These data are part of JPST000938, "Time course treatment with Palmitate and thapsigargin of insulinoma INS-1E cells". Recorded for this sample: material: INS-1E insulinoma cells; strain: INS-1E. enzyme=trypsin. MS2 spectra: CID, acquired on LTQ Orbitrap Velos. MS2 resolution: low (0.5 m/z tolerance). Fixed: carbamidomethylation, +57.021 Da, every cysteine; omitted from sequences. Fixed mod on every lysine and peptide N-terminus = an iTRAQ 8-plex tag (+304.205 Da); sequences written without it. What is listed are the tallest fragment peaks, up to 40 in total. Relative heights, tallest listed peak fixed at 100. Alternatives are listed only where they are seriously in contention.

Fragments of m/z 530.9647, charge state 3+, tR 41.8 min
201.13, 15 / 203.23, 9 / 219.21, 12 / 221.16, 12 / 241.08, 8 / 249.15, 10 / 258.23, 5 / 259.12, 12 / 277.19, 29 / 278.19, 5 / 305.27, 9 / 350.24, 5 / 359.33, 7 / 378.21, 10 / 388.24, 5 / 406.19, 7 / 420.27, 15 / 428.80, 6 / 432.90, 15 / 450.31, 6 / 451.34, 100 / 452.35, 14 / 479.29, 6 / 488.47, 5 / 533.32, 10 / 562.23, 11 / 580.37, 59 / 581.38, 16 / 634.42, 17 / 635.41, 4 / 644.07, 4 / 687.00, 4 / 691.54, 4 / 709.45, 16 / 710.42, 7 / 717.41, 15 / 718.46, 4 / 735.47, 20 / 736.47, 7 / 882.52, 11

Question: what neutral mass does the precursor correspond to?
With 1.00728 as the proton mass, (m/z − 1.00728) × 3 = 1589.872 Da.

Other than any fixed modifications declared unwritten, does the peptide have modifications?
No, none to report.

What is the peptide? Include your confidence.
DLTTFEEK (confident, 99%)

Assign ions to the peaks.
y1 451.34; y2 580.37; b4 735.47; b3 634.42; y3 709.45; y2 iso1 581.38; b5-18(2+) 432.90; b4-18 717.41; b1 420.27; y1 iso1 452.35; b5 882.52; b2 533.32; b4 iso1 736.47; b4-18(2+) 359.33; y3 iso1 710.42; y5(2+) 479.29; y4(2+) 428.80; b4-18 iso1 718.46; b3 iso1 635.41

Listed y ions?
y1, y2, y3, y4 and y5.